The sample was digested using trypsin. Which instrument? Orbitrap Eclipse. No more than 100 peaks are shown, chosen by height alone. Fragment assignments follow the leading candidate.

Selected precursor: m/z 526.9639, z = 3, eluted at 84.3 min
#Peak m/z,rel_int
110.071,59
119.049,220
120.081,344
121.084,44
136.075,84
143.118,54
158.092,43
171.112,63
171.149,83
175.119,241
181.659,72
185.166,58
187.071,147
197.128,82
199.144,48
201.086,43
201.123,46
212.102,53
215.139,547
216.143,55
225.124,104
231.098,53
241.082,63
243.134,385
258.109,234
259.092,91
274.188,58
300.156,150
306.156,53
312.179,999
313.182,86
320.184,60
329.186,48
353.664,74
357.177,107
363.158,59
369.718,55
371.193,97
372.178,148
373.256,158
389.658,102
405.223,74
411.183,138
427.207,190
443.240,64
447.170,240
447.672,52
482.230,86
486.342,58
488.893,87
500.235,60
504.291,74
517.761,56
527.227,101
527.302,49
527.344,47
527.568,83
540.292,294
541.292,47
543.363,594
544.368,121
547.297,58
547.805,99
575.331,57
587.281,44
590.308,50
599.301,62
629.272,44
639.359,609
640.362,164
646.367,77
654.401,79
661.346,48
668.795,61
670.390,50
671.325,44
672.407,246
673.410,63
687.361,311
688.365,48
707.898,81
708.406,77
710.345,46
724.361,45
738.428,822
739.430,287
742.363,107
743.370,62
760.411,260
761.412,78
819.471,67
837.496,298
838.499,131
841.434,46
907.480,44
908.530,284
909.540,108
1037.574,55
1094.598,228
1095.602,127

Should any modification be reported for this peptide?
No, none.

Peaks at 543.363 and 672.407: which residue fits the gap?
The gap is 129.044, which matches glutamate (E), residue mass 129.043.

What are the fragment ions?
immonium H = 110.071, immonium F = 120.081, immonium F isotope = 121.084, y1-NH3+ = 158.092, y1+ = 175.119, b2+ = 197.128, y2+ = 274.188, internal-EGL = 300.156, internal-PAH = 306.156, y3+ = 373.256, b4+ = 405.223, y4+ = 486.342, b5+ = 504.291, y5+ = 543.363, y5+ isotope = 544.368, internal-PAHVAA = 547.297, b6+ = 575.331, b7+ = 646.367, y6-H2O+ = 654.401, y6+ = 672.407, y6+ isotope = 673.410, b8+ = 760.411, b8+ isotope = 761.412, y7+ = 819.471, b9+ = 907.480

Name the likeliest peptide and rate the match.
{"VPAHVAANFEGLVVR": 0.99}
Apparently also in the isolation window: IEELGEAVVVIDHR/3 at m/z 526.95, with b2+ = 243.134, y2+ = 312.179, b3+ = 372.178, y3+ = 427.207, y4+ = 540.292, y5+ = 639.359, b6+ = 671.325, y6+ = 738.428, b7+ = 742.363, y7+ = 837.496, b8+ = 841.434, y8+ = 908.530, y9+ = 1037.574, y10+ = 1094.598